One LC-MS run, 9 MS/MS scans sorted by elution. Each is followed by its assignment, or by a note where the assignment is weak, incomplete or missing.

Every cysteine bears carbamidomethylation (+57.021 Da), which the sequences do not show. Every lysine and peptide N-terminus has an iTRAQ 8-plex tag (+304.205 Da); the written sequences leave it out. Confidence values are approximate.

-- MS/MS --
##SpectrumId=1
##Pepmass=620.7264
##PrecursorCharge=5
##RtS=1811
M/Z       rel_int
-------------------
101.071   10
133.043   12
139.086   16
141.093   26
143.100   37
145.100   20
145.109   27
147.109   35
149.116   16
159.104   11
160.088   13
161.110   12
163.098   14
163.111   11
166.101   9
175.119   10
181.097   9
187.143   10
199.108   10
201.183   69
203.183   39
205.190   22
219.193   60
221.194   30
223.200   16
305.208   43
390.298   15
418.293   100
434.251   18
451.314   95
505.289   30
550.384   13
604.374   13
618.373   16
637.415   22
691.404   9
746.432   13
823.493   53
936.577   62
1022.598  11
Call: EALQCPTLVEDDRTGMSPETLK picked at isotope +1 (60%)
Peaks accounted for: {"101.071": "imm. Q", "133.043": "imm. C(cam)", "305.208": "whole tag", "434.251": "b1", "451.314": "y1", "505.289": "b2", "618.373": "b3", "746.432": "b4"}

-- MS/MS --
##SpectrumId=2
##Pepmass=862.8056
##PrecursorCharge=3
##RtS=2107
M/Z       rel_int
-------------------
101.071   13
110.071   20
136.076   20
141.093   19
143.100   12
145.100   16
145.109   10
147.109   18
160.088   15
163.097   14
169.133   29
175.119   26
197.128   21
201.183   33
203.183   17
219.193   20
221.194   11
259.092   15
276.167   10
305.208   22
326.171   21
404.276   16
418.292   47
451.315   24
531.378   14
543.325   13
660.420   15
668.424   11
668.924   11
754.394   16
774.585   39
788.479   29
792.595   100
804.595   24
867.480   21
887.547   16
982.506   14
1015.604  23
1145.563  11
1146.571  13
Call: ILEQVQPVEVYN(deam)LGAQSHVR picked at isotope +2 (90%)
Peaks accounted for: {"101.071": "imm. Q", "110.071": "imm. H", "136.076": "imm. Y", "175.119": "y1", "326.171": "PVE internal", "418.292": "b1", "531.378": "b2", "660.420": "b3", "754.394": "y7", "788.479": "b4", "867.480": "y8", "887.547": "b5", "982.506": "y9", "1015.604": "b6", "1145.563": "y10", "1146.571": "y10 isotope"}

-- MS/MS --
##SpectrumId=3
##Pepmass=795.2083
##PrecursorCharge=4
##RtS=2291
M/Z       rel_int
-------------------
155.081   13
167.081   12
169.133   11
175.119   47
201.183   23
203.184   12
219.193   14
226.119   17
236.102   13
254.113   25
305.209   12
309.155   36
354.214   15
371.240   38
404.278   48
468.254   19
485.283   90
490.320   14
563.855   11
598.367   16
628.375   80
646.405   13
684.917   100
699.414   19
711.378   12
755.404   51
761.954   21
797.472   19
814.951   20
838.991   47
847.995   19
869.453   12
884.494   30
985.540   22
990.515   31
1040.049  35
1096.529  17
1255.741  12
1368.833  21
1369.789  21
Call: KIEFELPGATLPSSLTGQTIPVNR picked at isotope +1 (99%)
Peaks accounted for: {"155.081": "PG internal", "175.119": "y1", "226.119": "PGA internal", "305.209": "whole tag", "468.254": "y4-NH3", "485.283": "y4", "490.320": "b3++", "563.855": "b4++", "598.367": "y5", "628.375": "b5++", "684.917": "b6++", "699.414": "y6", "761.954": "b8++", "797.472": "b9++", "838.991": "b10-H2O++", "847.995": "b10++", "884.494": "y8", "985.540": "y9", "1255.741": "b5", "1368.833": "b6"}

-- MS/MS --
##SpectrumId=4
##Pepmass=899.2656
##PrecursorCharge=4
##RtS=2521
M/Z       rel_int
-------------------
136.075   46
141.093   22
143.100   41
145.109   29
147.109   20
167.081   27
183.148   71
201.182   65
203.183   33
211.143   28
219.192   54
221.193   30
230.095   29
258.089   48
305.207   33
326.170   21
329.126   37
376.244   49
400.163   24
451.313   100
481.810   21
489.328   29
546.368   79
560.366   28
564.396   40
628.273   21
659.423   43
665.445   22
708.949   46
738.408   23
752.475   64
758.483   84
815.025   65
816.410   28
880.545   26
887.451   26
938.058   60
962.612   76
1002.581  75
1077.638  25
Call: AIAVKPEVVLMDEPCAALDPISTLK picked at isotope +1 (99%)
Peaks accounted for: {"183.148": "PI-CO internal", "211.143": "PI internal", "230.095": "PC-CO internal", "258.089": "PC internal", "305.207": "whole tag", "326.170": "PEV internal", "329.126": "PCA internal", "376.244": "b1", "400.163": "PCAA internal", "451.313": "y1", "481.810": "y6++", "489.328": "b2", "546.368": "b5++", "560.366": "b3", "564.396": "y2", "628.273": "PCAALD internal", "659.423": "b7++", "665.445": "y3", "708.949": "b8++", "738.408": "y11-NH3++", "752.475": "y4", "758.483": "b9++", "815.025": "b10++", "880.545": "b11++", "938.058": "b12++", "962.612": "y6", "1002.581": "b13++", "1077.638": "y7"}

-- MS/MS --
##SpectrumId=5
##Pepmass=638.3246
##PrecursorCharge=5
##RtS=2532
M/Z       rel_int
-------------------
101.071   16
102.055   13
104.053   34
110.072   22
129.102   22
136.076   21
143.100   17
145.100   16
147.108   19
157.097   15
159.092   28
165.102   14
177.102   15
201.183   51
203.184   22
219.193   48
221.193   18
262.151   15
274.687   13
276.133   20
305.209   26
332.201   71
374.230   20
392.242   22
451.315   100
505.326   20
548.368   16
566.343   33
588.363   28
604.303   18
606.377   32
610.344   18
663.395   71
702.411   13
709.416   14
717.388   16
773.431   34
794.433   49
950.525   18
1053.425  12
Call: SLTMGVGFFQWDEDHLQEVPDK picked at isotope +1 (80%)
Peaks accounted for: {"101.071": "imm. Q", "102.055": "imm. E", "104.053": "imm. M", "110.072": "imm. H", "129.102": "GV-CO internal", "157.097": "GV internal", "159.092": "imm. W", "276.133": "FQ internal", "305.209": "whole tag", "332.201": "y3++", "392.242": "b1", "451.315": "y1", "505.326": "b2", "566.343": "y2", "588.363": "b3-H2O", "606.377": "b3", "663.395": "y3", "794.433": "b5", "950.525": "b7"}

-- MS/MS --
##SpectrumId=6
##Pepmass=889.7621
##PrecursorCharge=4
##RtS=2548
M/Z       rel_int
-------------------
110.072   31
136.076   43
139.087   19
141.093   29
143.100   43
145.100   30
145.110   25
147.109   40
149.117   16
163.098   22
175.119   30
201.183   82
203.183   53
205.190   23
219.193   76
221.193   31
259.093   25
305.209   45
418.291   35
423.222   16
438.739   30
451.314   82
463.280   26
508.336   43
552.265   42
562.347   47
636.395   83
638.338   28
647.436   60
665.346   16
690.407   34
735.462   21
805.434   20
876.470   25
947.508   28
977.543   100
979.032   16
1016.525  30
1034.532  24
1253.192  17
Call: SAVQN(deam)AASIAGM(ox)VLTTEALVVEKPVK (90%)
Peaks accounted for: {"305.209": "whole tag", "451.314": "y1", "463.280": "b2", "562.347": "b3", "647.436": "y3", "690.407": "b4", "805.434": "b5", "876.470": "b6", "947.508": "b7", "1016.525": "b8-H2O", "1034.532": "b8"}

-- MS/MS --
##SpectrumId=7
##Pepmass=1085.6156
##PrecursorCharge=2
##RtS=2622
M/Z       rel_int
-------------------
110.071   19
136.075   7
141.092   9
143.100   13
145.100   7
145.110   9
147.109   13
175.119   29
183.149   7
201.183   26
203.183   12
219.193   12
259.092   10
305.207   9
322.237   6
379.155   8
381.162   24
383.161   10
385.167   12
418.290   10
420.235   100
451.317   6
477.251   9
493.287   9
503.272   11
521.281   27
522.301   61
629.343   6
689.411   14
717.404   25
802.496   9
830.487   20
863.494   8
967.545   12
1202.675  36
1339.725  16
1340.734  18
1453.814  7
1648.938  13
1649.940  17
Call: DTPVIHPIELLDYAIR picked at isotope +1 (99%)
Peaks accounted for: {"110.071": "imm. H", "136.075": "imm. Y", "175.119": "y1", "420.235": "b1", "493.287": "a2", "503.272": "b2-H2O", "521.281": "b2", "522.301": "y4", "689.411": "a4", "717.404": "b4", "802.496": "a5", "830.487": "b5", "863.494": "y7", "967.545": "b6", "1202.675": "y10", "1339.725": "y11", "1340.734": "y11 isotope", "1648.938": "y14", "1649.940": "y14 isotope"}

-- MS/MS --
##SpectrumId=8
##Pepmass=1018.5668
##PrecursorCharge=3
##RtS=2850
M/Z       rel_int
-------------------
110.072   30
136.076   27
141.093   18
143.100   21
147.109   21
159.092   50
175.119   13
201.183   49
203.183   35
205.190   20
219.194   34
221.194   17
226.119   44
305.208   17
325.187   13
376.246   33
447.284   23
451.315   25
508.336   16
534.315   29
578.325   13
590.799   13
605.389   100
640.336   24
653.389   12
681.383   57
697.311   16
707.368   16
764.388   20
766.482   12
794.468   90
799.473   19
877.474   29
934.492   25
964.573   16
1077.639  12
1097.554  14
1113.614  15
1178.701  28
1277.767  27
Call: TGAFLPQVQEDWVVTIEQ(deam)VKR picked at isotope +1 (85%)
Peaks accounted for: {"159.092": "imm. W", "175.119": "y1", "325.187": "PQV internal", "534.315": "b3", "653.389": "a4", "681.383": "b4", "697.311": "PQVQED internal", "794.468": "b5", "964.573": "y5", "1077.639": "y6", "1178.701": "y7", "1277.767": "y8"}

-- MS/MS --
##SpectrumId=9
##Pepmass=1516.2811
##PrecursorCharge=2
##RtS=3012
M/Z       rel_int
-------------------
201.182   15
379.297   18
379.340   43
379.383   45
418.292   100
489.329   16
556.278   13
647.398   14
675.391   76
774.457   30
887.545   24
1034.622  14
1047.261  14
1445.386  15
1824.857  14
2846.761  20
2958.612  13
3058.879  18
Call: LAGEVIFAVTDTVGAGSPASQAAM(ox)QYR picked at isotope +1 (60%)
Peaks accounted for: {"418.292": "b1", "489.329": "b2", "647.398": "a4", "675.391": "b4", "774.457": "b5", "887.545": "b6"}

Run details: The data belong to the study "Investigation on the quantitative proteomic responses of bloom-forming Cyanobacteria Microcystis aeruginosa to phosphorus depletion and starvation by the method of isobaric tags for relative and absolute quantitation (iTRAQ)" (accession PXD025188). The sample was sourced from Microcystis aeruginosa. Recorded for this sample: strain: FACHB-905; material: cells; medium: BG-11 with varied phosphorus; time: 7 days; mixed conditions: phosphorus 5.4 mg/L (2 replicates), 0.054 mg/L (3 replicates), 0 mg/L (3 replicates); fraction: SCX fraction 9. Digestion was done with trypsin. Acquisition details: instrument Q Exactive HF, fragmentation HCD.